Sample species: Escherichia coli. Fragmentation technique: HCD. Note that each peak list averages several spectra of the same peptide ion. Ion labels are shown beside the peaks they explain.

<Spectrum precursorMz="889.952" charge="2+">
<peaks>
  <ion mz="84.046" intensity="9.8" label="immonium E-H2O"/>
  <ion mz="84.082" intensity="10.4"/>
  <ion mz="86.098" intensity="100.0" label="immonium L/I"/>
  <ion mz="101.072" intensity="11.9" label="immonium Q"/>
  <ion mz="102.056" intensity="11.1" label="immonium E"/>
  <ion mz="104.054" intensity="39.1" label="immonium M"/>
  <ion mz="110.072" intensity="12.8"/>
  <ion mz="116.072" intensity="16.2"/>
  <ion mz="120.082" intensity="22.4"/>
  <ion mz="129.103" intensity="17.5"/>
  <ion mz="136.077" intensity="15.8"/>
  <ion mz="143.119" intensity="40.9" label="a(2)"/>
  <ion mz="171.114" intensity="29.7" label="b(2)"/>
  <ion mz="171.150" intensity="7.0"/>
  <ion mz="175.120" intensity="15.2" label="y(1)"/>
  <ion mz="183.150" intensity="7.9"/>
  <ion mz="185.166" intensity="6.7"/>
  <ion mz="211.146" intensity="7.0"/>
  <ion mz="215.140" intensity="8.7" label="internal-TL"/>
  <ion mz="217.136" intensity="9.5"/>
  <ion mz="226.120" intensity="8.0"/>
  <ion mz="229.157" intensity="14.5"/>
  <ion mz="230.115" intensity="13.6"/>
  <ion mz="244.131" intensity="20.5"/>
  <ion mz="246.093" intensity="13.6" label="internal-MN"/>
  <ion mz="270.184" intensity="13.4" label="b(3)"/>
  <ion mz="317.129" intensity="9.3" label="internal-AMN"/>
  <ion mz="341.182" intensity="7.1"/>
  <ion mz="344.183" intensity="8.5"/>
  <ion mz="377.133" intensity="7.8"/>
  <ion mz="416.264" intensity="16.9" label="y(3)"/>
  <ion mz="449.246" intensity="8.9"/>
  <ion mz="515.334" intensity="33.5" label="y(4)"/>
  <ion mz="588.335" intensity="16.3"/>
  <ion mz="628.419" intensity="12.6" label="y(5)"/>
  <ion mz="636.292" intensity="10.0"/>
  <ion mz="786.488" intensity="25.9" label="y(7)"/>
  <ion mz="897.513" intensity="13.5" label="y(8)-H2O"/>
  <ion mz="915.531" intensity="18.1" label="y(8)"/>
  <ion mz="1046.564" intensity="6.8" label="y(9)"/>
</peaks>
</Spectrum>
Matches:
1. GLVAMNM[+15.9949]MEGTLVQIR: 0.55
2. GLVAM[+15.9949]NMMEGTLVQIR: 0.40
Protein's organism: Escherichia coli